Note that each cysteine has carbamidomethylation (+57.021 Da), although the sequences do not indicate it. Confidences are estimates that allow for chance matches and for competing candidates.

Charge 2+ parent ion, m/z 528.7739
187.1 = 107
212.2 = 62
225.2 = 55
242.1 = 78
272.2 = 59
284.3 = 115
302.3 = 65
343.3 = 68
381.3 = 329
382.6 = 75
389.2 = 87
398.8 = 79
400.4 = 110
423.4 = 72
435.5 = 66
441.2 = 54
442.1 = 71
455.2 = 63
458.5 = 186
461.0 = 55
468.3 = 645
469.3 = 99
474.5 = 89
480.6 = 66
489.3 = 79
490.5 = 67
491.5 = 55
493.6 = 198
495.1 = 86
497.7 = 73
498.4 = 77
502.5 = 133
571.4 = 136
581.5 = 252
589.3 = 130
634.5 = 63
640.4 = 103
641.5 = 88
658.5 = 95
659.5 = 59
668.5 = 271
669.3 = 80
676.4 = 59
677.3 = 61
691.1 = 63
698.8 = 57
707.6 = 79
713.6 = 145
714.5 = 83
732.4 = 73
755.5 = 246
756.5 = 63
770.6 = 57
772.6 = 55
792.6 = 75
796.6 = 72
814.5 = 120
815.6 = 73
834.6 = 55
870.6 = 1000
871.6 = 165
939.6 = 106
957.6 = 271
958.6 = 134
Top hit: VSDSSLSPEK[+8.0142], probability 99%
Theoretical neutral mass: 1055.5226 Da | Error: +10.1 ppm | Share of listed intensity explained: 55% | Cleavages seen: 7 of 9 | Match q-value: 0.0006 | Source protein: Telomere-associated protein RIF1 (Rif1, Q6PR54) | Residues: 1677-1686 | Organism: Mus musculus | Stretches of unproven order: P8-K10
Labelled peaks: 870.6 (y8) | 468.3 (y4) | 381.3 (y3) | 668.5 (y6) | 957.6 (y9) | 581.5 (y5) | 755.5 (y7) | 871.6 (y8+i) | 571.4 (b6-H2O) | 958.6 (y9+i) | 589.3 (b6) | 284.3 (y2 or b3-H2O) | 187.1 (b2) | 939.6 (y9-H2O) | 469.3 (y4+i) | 389.2 (b4) | 669.3 (y6+i) | 302.3 (b3) | 756.5 (y7+i) | 676.4 (b7)

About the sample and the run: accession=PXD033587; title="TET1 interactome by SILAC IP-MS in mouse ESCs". The origin of the sample is Mus musculus. Recorded for this sample: material: embryonic stem cells; silac mix: empty vector IP (light) vs Tet1 FLAG IP (heavy). The proteins had been digested by trypsin. Acquired on LTQ Orbitrap Velos with CID. Fragments were measured at unit resolution, so match them within 0.5 m/z.